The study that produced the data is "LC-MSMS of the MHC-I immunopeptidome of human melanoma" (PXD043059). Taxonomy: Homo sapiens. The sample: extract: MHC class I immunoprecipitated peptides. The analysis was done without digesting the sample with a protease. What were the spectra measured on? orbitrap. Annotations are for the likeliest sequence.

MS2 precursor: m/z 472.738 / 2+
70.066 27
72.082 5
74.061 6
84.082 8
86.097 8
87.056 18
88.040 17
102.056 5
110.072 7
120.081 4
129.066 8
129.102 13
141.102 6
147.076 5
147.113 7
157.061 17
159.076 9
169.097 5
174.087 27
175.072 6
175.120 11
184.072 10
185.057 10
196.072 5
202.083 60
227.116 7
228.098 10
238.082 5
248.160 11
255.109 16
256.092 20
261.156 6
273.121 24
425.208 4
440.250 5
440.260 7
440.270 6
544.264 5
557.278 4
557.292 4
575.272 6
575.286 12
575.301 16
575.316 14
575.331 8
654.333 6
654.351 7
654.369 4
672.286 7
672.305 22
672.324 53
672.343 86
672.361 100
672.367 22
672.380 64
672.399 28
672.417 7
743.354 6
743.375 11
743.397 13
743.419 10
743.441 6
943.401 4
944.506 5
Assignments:
y1+ +K: 147.113
y2+ +T: 248.160
y5+ +PTE: 575.301
y6+ +P: 672.361
y7+ +A: 743.397
b2+ +NS: 202.083
b3+ +A: 273.121
y1-H2O+: 129.102
y5-H2O+: 557.292
y6-H2O+: 654.351
b2-H2O+: 184.072
b2-NH3+: 185.057
b3-H2O+: 255.109
b3-NH3+: 256.092
a1+: 87.056
a2+: 174.087
imm P: 70.066
imm T: 74.061
imm K-NH3: 84.082
imm E: 102.056
Interpretation: NSAPPTETK - very strong
Mods: none | Share of listed intensity explained: 42% | Bond coverage: 5 of 8 | Species: Homo sapiens | Neutral mass: 943.461 Da | Order not shown by the fragments: N1-S2, P5-E7